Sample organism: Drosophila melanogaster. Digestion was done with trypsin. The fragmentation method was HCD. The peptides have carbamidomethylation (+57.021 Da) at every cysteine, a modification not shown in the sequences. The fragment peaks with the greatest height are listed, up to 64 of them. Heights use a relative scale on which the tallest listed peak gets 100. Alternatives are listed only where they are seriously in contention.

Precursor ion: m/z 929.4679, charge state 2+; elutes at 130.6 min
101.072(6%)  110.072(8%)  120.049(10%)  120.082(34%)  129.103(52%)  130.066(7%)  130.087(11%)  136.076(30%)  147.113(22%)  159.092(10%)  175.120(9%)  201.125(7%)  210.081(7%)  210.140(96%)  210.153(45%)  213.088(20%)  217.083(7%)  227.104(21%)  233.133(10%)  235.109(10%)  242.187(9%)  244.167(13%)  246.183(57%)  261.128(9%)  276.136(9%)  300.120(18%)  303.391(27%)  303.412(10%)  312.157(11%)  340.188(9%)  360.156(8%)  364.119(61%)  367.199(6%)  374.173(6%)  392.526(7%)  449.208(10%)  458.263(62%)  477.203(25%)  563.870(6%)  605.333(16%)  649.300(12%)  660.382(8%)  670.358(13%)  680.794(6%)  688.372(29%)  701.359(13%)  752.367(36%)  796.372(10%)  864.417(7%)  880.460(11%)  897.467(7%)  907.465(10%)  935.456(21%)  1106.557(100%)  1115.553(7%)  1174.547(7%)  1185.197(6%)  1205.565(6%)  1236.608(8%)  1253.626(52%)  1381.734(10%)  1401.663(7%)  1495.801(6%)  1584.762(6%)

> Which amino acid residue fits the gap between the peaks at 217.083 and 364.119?
They sit 147.036 apart, and that matches methionine (M) with oxidation (residue mass 147.035).

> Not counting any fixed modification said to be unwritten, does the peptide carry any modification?
Yes, this peptide carries oxidation on M3.

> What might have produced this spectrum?
TDM[Oxidation]LKFPEFQFPDVK (0.90)

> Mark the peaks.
[(101.072, "Imm-Q"), (120.082, "Imm-F"), (129.103, "y1-H2O"), (130.087, "y1-NH3"), (147.113, "y1"), (213.088, "int PD"), (217.083, "b2"), (227.104, "int PE"), (233.133, "int M[Oxidation]L-CO"), (242.187, "int LK"), (246.183, "y2"), (261.128, "int M[Oxidation]L"), (276.136, "int FQ"), (300.120, "b3-CH4SO"), (312.157, "int PDV"), (360.156, "int FPD"), (364.119, "b3"), (374.173, "int FPE"), (449.208, "a4"), (458.263, "y4"), (477.203, "b4"), (605.333, "y5"), (649.300, "int PEFQF"), (688.372, "b6-CH4SO"), (752.367, "b6"), (880.460, "y7"), (897.467, "prec-CH4SO++"), (1106.557, "y9"), (1236.608, "y10-NH3"), (1253.626, "y10"), (1381.734, "y11")]

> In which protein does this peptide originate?
ATP synthase-coupling factor 6, mitochondrial (ATPsynCF6, Q24407), residues 83 to 97.

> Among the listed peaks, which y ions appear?
y1, y2, y4, y5, y7, y9, y10 and y11.